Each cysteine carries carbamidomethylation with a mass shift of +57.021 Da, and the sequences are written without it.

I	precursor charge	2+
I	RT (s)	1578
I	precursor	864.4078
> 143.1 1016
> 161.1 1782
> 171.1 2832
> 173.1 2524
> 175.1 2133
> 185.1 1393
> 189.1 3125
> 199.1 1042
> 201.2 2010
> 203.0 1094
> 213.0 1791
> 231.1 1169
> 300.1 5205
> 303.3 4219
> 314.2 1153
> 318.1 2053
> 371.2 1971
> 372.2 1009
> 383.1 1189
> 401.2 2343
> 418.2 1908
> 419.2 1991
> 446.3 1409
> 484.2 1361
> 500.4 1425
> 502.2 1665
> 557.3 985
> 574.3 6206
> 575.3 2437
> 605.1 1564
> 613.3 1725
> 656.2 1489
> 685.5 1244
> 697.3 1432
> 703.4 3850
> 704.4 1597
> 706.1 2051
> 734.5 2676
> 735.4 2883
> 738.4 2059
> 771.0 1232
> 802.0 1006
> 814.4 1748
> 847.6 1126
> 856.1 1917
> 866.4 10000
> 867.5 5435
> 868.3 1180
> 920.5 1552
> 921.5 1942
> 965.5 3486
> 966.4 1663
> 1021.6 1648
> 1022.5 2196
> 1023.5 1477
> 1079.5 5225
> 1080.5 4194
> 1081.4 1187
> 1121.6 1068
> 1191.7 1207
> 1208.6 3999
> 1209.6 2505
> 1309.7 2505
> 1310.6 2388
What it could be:
- TSETTENVYEGVDRK (confidence 0.99)
Modified residues: none | Elemental formula: C71H114N20O30 | Precursor mass error: +0.0 ppm | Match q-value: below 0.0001 | Order taken from the database: T1-S2, G11-V12, R14-K15
Identified fragments:
- y(2), 303.3
- y(3), 418.2
- y(5), 574.3
- y(6), 703.4
- y(7), 866.4
- y(8), 965.5
- y(9), 1079.5
- y(10), 1208.6
- y(11), 1309.7
- y(12)(2+), 706.1
- b(2), 189.1
- b(3), 318.1
- b(4), 419.2
- y(5)-NH3, 557.3
- b(2)-H2O, 171.1
- b(3)-H2O, 300.1
- b(5)-H2O, 502.2
- a(2), 161.1
- b(4)-H2O or y(3)-NH3, 401.2
- y(5) iso1, 575.3
- y(6) iso1, 704.4
- y(7) iso1, 867.5
- y(8) iso1, 966.4
- y(9) iso1, 1080.5
- y(10) iso1, 1209.6

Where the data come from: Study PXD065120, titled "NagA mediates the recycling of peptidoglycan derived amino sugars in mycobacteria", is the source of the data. The material is from Mycolicibacterium smegmatis. The sample: material: whole cells; medium: Middlebrook 7H9; time: mid-exponential phase (OD600 0.8); genotype: nagA deletion mutant. Digestion: trypsin. The instrument used was Orbitrap Fusion. Fragment tolerance: 0.5 m/z.